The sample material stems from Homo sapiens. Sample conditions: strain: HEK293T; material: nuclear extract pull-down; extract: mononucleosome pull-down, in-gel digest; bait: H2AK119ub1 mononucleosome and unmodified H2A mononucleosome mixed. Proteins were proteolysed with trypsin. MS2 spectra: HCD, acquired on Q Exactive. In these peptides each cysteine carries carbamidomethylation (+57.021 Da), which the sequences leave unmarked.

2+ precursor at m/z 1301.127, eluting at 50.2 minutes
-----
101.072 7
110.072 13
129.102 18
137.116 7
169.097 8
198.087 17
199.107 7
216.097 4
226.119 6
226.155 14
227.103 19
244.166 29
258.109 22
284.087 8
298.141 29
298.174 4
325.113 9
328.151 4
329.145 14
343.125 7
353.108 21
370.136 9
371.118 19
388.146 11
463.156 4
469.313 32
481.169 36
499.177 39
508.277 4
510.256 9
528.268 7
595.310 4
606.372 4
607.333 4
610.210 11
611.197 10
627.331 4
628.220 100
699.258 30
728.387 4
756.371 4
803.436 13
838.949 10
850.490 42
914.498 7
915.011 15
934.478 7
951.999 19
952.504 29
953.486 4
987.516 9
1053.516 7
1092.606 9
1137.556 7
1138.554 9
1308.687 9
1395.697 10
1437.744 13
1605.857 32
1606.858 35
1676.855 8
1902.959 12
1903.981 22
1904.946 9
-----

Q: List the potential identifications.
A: [Gln->pyro-Glu]-QDGSQEAPEAPLSSELEPFHPKPK, high, 99%

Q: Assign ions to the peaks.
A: 244.17 (y2), 469.31 (y4), 606.37 (y5), 850.49 (y7), 1092.61 (y9), 1308.69 (y11), 1605.86 (y14), 803.44 (y14^2), 838.95 (y15^2), 952.00 (y17^2), 987.52 (y18^2), 284.09 (b3), 371.12 (b4), 499.18 (b5), 628.22 (b6), 699.26 (b7), 129.10 (y1-H2O), 226.16 (y2-H2O), 353.11 (b4-H2O), 481.17 (b5-H2O), 610.21 (b6-H2O), 611.20 (b6-NH3), 343.13 (a4), 169.10 (int AP), 198.09 (int SQ-H2O), 199.11 (int PE-CO), 216.10 (int SQ), 227.10 (int PE), 258.11 (int QE), 298.14 (int EAP), 298.17 (int PLS), 329.15 (int QEA), 388.15 (int DGSQ), 508.28 (int PEAPL), 595.31 (int PEAPLS), 607.33 (int PFHPK), 627.33 (int PLSSEL), 101.07 (Q immonium), 110.07 (H immonium), 952.50 (y17^2 M+1), 1606.86 (y14 M+1)

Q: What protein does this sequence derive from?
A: Mediator of DNA damage checkpoint protein 1 (MDC1, Q14676), residues 1083 to 1106.

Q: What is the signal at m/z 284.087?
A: m/z 284.087 is due to b3, that is, the first 3 residues (QDG), charge 1+.